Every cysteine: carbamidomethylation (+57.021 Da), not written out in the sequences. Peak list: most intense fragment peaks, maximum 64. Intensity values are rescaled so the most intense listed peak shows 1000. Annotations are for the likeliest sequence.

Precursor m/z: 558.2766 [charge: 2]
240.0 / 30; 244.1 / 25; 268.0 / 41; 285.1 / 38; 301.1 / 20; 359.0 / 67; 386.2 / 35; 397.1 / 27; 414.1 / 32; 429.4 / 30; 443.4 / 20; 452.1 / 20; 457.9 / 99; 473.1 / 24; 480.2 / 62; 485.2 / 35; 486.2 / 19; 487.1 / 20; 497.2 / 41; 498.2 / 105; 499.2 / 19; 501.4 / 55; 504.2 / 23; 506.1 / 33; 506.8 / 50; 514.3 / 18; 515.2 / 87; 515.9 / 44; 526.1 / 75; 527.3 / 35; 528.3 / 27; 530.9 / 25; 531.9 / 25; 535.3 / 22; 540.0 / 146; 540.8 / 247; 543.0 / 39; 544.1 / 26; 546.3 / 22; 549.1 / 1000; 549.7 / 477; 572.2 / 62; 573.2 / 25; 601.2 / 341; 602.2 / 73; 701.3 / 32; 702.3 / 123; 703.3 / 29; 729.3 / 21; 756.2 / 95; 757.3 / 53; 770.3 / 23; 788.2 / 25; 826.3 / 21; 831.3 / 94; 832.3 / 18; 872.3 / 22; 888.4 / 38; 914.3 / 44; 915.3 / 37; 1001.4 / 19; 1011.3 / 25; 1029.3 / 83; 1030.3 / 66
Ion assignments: y4 504.2, y5 +P 601.2, y6 +T 702.3, y7 +E 831.3, b3 +QGV 285.1, b4 +E 414.1, b5 +T 515.2, b3-NH3 268.0, b4-NH3 397.1, b5-H2O 497.2, b5-NH3 498.2, a4 386.2, prec-H2O++ 549.1, b5-NH3 13C 499.2, y5 13C 602.2, y6 13C 703.3, y7 13C 832.3
Sequences that fit: {"QGVETPSQNR": "fair"}

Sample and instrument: Synthetic tryptic peptide pools, 1 h LC gradient, Orbitrap Fusion Lumos, DDA with HCD, ion trap CID, ETD fragmentation methods. The sample: run type: standard; material: synthetic tryptic peptide pool. Precursors were fragmented using CID. The fragment scans are low resolution (about ±0.5 m/z). No biological sample was used; the peptides were synthesised.